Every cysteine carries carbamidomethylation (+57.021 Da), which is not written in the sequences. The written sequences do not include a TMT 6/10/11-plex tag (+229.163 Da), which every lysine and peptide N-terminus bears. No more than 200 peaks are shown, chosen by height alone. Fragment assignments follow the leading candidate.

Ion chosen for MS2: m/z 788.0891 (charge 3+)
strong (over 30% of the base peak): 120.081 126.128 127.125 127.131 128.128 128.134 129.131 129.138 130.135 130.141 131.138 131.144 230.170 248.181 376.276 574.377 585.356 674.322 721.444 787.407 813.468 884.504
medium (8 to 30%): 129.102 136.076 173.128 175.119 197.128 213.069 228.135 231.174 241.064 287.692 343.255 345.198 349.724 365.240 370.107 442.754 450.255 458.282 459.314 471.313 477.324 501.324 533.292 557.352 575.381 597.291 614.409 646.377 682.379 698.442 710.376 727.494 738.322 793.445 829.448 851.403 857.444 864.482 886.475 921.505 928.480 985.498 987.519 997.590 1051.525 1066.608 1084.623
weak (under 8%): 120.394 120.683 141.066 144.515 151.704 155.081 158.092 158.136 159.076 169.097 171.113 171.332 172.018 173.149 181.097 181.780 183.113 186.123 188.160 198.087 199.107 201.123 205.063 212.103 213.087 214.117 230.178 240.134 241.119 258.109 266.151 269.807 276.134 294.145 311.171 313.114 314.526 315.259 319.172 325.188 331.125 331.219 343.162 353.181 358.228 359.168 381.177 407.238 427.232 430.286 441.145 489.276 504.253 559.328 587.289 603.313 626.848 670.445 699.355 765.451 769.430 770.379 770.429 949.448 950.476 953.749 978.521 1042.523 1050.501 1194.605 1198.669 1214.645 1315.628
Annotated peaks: reporter ion = 126.128; reporter ion = 127.125; reporter ion = 127.131; reporter ion = 128.128; reporter ion = 128.134; reporter ion = 129.131; reporter ion = 129.138; reporter ion = 130.135; reporter ion = 130.141; reporter ion = 131.138; reporter ion = 131.144; y1-NH3+ = 158.092; y1+ = 175.119; tag ion = 230.170; tag ion iso1 = 231.174; a1+ = 315.259; internal-NLD = 343.162; b1+ = 343.255; y3-NH3+ = 359.168; b2+ = 471.313; y4+ = 504.253; b3+ = 585.356; y5-CH4SO+ = 587.289; a4+ = 670.445; y6-CH4SO+ = 674.322; b4+ = 698.442; y6+ = 738.322; y7-CH4SO+ = 787.407; b5+ = 813.468; y7+ = 851.403; b6+ = 884.504; y8-CH4SO+ = 886.475; y8+ = 950.476; y9-CH4SO+ = 987.519; b7+ = 997.590; y9+ = 1051.525; b8-H2O+ = 1066.608; b8+ = 1084.623; b9+ = 1198.669; y11-CH4SO+ = 1214.645
Proposed sequence: LQNLDALSNLTVLSM(ox)QSNR
Certainty: 99%
Mods: oxidation on M15; Monoisotopic mass: 2361.2525 Da; Share of listed intensity explained: 48%; Neutral mass: 2361.245 Da; Order taken from the database: S14-M15, Q16-N18

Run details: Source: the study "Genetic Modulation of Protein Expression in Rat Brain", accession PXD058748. The sample material stems from Rattus norvegicus. Sample details: material: whole brain. Enzyme: trypsin. Data were collected with HCD fragmentation on Orbitrap Fusion.